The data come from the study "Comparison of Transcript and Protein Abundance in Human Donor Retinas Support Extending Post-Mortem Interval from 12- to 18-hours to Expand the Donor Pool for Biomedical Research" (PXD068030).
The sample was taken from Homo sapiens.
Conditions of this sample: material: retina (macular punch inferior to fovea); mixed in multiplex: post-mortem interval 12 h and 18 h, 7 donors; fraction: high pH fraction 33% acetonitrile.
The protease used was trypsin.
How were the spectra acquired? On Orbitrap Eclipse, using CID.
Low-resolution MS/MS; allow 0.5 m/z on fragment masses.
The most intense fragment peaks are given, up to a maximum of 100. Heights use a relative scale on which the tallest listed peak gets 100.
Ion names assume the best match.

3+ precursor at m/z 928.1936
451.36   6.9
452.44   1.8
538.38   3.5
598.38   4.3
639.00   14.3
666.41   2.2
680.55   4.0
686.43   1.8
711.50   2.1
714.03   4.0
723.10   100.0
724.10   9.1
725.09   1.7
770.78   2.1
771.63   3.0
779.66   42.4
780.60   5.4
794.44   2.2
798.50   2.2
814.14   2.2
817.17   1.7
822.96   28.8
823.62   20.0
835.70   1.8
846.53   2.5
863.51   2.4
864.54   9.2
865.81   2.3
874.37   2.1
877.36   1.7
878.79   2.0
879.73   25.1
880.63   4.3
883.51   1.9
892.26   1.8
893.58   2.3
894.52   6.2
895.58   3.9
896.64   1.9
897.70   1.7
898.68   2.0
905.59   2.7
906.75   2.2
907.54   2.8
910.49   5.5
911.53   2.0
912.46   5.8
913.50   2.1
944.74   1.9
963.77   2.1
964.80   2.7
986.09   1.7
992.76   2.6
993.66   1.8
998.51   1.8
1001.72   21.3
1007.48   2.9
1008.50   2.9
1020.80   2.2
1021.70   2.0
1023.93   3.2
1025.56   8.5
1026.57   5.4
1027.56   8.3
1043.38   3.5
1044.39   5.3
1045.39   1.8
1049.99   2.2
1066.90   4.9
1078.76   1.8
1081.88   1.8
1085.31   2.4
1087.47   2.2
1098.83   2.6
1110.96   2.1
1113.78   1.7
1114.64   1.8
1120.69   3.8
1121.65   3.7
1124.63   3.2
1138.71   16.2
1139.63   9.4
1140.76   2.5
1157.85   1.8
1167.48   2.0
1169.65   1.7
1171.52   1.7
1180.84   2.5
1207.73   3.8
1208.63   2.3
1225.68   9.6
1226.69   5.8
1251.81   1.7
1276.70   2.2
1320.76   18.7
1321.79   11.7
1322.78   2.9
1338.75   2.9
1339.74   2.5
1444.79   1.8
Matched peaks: 451.36 y(1), 538.38 y(2), 666.41 y(3), 794.44 y(4), 1276.70 y(9), 639.00 y(9)++, 723.10 y(11)++, 779.66 y(12)++, 822.96 y(13)++, 879.73 y(14)++, 992.76 y(16)++, 912.46 b(9), 1025.56 b(10), 1138.71 b(11), 1225.68 b(12), 1338.75 b(13), 894.52 b(9)-H2O, 1320.76 b(13)-H2O, 452.44 y(1) isotope, 895.58 b(9)-H2O isotope, 913.50 b(9) isotope, 1026.57 b(10) isotope, 1139.63 b(11) isotope, 1226.69 b(12) isotope, 1321.79 b(13)-H2O isotope, 1339.74 b(13) isotope
Proposed sequence: NAAQELATLLLSLPAPASVQQQSK[+304.2071] (secure)
Elemental formula: C116[13C]7H209N31[15N]2O39 | Calculated monoisotopic mass: 2781.5561 Da | Share of listed intensity explained: 58% | From protein: E3 ubiquitin-protein ligase UBR4 (UBR4, Q5T4S7) | Location: 2503-2526 | Taxon: Homo sapiens | Precursor neutral mass: 2781.559 Da | Residues whose order the peaks leave open: N1-T8, P14-A15, P16-Q20